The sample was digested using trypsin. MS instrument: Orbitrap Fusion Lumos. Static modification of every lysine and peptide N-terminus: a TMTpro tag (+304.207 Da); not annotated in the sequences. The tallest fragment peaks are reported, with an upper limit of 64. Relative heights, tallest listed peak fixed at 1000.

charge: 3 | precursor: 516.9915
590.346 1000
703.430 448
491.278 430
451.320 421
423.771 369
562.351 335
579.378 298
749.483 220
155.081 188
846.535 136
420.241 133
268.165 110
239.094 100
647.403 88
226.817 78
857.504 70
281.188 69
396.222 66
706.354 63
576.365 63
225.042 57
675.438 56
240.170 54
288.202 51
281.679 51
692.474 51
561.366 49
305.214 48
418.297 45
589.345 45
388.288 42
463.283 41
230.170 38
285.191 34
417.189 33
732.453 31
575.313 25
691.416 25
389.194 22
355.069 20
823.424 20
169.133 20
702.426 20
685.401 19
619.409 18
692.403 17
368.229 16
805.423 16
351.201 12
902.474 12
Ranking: {"DAVIPGLQK": 0.50, "DAVIPGIQK": 0.50}
These differ only by I and L, which have the same mass.
Marked peaks (first sequence): y1 = 451.320 | y2 = 579.378 | y4 = 749.483 | y5 = 846.535 | y5^2 = 423.771 | b1 = 420.241 | b2 = 491.278 | b3 = 590.346 | b4 = 703.430 | b6 = 857.504 | y2-H2O = 561.366 | y2-NH3^2 = 281.679 | y3-NH3 = 675.438 | y4-NH3 = 732.453 | a2 = 463.283 | a3 = 562.351 | PG internal = 155.081 | IPG internal = 268.165 | PGLQ internal = 396.222 | whole tag = 305.214